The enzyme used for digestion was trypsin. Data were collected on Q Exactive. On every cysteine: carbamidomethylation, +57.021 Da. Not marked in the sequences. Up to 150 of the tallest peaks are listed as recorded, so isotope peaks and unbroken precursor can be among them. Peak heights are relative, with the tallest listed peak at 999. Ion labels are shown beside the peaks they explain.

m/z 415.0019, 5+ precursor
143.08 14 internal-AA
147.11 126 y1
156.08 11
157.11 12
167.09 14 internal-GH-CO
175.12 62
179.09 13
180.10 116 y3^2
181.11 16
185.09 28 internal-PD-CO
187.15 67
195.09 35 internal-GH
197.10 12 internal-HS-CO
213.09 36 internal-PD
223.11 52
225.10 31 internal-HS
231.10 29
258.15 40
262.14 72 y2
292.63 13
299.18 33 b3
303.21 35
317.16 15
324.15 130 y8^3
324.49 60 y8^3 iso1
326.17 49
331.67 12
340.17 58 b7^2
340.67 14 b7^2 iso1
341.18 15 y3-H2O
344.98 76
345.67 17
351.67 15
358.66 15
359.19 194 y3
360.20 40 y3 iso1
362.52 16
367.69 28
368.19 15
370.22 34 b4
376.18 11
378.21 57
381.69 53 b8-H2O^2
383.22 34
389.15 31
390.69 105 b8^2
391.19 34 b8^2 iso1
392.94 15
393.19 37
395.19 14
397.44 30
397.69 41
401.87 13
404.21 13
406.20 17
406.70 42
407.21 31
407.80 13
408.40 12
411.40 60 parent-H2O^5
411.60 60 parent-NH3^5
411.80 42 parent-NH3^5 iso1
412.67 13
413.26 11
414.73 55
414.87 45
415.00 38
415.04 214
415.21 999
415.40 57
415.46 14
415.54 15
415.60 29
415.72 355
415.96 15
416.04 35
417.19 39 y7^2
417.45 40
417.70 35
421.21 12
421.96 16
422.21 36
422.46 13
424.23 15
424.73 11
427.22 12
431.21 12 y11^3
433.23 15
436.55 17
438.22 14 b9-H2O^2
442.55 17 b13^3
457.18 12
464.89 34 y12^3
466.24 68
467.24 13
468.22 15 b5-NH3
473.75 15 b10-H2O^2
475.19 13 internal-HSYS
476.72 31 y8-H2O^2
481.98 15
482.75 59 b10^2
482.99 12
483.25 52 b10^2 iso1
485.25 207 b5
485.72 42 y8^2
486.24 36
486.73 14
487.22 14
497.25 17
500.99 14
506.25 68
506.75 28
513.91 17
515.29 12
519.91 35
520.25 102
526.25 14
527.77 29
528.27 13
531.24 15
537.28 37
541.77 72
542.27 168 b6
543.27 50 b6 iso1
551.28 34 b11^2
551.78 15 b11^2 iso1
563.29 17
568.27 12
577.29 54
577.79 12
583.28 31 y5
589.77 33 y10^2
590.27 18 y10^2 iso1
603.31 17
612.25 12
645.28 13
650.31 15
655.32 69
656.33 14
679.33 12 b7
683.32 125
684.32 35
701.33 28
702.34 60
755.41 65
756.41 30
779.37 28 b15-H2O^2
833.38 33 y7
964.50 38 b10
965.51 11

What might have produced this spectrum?
#1 RAAADGHTIAHHSYSHPDK - 0.99

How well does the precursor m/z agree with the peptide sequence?
The m/z calculates to 415.0029, so the error is -2.3 ppm.

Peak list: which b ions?
b3, b4, b5, b6, b7, b8, b10, b11 and b13.

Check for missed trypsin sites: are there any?
After R1; 1 in total.